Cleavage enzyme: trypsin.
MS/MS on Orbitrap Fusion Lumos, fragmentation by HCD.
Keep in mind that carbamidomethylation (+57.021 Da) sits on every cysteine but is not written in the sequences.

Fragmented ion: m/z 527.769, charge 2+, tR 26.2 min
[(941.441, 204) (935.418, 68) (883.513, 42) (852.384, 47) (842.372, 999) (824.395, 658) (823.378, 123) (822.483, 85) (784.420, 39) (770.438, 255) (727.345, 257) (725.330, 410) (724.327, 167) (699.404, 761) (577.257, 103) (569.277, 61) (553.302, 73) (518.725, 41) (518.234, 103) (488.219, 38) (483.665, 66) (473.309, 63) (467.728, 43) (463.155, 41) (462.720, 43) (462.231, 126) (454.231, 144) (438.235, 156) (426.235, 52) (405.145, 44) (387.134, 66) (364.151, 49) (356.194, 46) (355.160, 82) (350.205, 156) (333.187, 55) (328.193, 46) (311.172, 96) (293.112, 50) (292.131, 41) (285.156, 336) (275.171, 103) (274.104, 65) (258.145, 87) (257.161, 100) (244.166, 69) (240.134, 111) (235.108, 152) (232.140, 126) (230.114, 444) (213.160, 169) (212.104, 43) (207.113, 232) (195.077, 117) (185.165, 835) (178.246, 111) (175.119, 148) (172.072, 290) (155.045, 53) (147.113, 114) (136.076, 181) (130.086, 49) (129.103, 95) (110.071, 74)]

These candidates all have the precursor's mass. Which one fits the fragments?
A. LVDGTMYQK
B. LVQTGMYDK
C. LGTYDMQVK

Candidate A, LVDGTMYQK. Counting the matched b and y ions gives 8 for A, 4 for B and 2 for C.

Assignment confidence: 0.99
Annotation:
147.113	y1
275.171	y2
438.235	y3
569.277	y4
727.345	y6
842.372	y7
941.441	y8
213.160	b2
129.103	y1-H2O
130.086	y1-NH3
257.161	y2-H2O
258.145	y2-NH3
185.165	a2
274.104	int DGT
405.145	int DGTM
136.076	immonium Y